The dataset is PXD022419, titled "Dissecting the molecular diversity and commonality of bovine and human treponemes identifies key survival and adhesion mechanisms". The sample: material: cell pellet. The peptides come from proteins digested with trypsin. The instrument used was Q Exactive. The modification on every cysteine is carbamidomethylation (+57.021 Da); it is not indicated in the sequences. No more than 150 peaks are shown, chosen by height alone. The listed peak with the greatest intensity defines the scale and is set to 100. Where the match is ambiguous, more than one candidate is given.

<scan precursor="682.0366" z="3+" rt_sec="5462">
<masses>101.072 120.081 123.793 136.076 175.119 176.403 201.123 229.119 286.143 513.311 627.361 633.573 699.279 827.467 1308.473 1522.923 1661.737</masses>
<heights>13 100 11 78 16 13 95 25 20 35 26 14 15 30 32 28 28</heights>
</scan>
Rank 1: DIGFIFQDPLASLNPLQR
Conf.: 0.90
Elemental formula: C94H146N24O27 | Calculated monoisotopic mass: 2043.0789 Da | Precursor error: +4.4 ppm | Share of listed intensity explained: 62% | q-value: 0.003 | Observed mass: 2043.088 Da
Assignments: [(175.12, "y1 +R"), (513.31, "y4 +PLQ"), (627.36, "y5 +N"), (827.47, "y7 +SL"), (229.12, "b2 +DI"), (286.14, "b3 +G"), (201.12, "a2"), (101.07, "immonium Q"), (120.08, "immonium F")]